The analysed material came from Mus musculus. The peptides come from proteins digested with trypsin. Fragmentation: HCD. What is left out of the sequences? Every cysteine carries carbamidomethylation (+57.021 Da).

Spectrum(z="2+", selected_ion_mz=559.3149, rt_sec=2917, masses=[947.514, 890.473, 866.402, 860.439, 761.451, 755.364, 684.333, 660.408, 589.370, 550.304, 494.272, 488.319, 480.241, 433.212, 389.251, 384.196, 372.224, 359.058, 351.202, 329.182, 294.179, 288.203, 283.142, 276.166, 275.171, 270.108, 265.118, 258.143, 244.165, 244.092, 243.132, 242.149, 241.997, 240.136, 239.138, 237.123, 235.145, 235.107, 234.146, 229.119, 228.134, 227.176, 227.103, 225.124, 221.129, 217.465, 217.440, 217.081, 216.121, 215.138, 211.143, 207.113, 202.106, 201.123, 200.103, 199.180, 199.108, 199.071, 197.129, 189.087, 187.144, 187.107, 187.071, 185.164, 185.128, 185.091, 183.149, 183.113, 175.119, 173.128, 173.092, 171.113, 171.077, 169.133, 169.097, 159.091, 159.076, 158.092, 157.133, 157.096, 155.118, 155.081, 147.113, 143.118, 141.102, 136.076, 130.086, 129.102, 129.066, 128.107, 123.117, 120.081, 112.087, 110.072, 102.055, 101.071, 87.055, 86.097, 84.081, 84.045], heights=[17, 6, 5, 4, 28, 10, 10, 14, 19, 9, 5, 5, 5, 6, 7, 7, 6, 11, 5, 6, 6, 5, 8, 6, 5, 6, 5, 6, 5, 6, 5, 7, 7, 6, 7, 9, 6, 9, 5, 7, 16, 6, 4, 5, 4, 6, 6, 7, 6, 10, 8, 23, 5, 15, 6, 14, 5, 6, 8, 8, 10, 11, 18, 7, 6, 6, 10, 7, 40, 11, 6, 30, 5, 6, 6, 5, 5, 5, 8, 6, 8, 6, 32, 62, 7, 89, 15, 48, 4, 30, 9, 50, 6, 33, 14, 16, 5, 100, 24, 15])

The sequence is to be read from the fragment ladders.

The precursor has m/z 559.3149 and charge 2+, which gives a neutral mass of 1116.615 Da.

Series: y; read from: C-terminus; start: water plus a proton (19.018):
y1 175.119: +156.101 = R
y2 276.166: +101.047 = T
y3 389.251: +113.085 = L/I
y4 488.319: +99.068 = V
y5 589.370: +101.051 = T
y6 660.408: +71.038 = A
y7 761.451: +101.043 = T
y? 947.514: +186.063 = a gap, perhaps W, or A + D, or E + G
How far from the last y ion to MH+? 170.11 = a gap, perhaps A + V, or G + L/I

b series from the N-terminal end, starting value H+ (1.007):
b2 171.113: +170.106 = a gap, perhaps A + V, or G + L/I
b3 228.134: +57.021 = G

b 228.134 plus y 761.451 differs from the neutral mass plus two protons by 129.04 = E

Reading, N- to C-terminus: [170.106]GETATVLTR (unresolved stretches are given as masses). Leu and Ile weigh the same, so both are written L.

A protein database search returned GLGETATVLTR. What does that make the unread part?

- GL: calculated 170.106, observed 170.106
Its calculated mass is 1116.614 Da, and the precursor gives 1116.615.

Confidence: 0.99
Matched peaks: [(175.119, "y1"), (276.166, "y2"), (389.251, "y3"), (488.319, "y4"), (589.370, "y5"), (660.408, "y6"), (761.451, "y7"), (947.514, "y9"), (171.113, "b2"), (228.134, "b3"), (158.092, "y1-NH3"), (372.224, "y3-NH3"), (143.118, "a2"), (550.304, "parent-H2O(2+)"), (84.045, "imm E-H2O"), (86.097, "imm L/I"), (102.055, "imm E"), (112.087, "imm R-NH3")]